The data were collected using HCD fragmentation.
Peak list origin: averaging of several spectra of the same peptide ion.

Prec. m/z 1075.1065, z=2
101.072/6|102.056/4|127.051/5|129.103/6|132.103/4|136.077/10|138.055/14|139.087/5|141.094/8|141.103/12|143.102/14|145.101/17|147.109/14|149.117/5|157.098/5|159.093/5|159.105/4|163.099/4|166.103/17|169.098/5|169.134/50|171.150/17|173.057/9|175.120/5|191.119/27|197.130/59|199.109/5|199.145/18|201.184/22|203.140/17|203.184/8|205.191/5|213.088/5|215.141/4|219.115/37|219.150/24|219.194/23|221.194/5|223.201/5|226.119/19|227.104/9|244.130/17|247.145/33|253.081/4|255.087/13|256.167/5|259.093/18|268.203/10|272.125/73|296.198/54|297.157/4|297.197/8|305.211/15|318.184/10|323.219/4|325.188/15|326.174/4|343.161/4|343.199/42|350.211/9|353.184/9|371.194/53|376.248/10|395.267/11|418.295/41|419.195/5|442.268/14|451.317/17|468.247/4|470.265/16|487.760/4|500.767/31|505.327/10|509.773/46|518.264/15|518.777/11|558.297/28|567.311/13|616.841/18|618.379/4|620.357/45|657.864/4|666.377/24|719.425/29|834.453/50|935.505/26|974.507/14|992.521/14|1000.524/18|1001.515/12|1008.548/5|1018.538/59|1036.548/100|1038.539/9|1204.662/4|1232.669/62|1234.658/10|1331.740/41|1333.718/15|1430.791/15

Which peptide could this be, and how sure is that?
(itraq8)-LSDVDTTPVVVNGVVFAL - 0.99

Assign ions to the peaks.
132.103 is y1 | 203.140 is y2 | 256.167 is internal-GVV | 296.198 is internal-PVV | 297.197 is internal-PVV isotope | 305.211 is whole tag | 318.184 is internal-VFA | 350.211 is y3 | 395.267 is internal-PVVV | 418.295 is b1 | 505.327 is b2 | 620.357 is b3 | 719.425 is b4 | 834.453 is b5 | 935.505 is b6 | 1008.548 is a7 | 1018.538 is b7-H2O | 1036.548 is b7 | 1204.662 is a9 | 1232.669 is b9 | 1331.740 is b10 | 1430.791 is b11

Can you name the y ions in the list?
y1, y2 and y3.

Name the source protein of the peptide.
Outer membrane protein assembly factor BamB (bamB, P77774), residues 244 to 261.

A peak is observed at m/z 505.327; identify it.
Identity of m/z 505.327: b2 - the first 2 residues (LS), charge 1+.